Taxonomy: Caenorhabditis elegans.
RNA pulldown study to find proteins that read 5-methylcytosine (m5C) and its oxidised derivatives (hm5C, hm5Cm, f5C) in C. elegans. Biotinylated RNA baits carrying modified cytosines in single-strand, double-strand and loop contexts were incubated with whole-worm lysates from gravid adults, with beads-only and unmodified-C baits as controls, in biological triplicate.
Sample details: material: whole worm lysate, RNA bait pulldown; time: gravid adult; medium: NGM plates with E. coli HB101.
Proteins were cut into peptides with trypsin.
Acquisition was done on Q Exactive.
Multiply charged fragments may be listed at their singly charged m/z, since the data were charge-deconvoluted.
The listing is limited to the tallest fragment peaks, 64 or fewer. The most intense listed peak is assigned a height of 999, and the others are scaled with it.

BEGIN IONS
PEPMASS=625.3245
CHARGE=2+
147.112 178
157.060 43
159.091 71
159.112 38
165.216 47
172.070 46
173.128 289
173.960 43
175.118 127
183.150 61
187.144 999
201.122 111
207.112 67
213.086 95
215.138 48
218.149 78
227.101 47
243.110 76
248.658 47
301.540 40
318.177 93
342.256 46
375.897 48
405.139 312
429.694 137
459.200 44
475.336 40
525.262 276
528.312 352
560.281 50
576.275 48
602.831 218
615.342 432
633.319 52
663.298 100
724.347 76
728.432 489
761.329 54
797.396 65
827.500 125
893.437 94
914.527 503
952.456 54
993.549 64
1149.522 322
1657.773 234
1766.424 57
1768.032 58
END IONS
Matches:
#1 DGYSVISPIGNK | 99%
Theoretical neutral mass: 1248.6350 Da
Mass error: -0.5 ppm
Share of listed intensity explained: 36%
Precursor neutral mass: 1248.634 Da
Stretches of unproven order: D1-Y3, P8-I9, G10-N11
What each peak is:
ion	m/z
y9	914.527
y7	728.432
y6	615.342
y5	528.312
b4-H2O	405.139
y1	147.112
y8	827.500
y3	318.177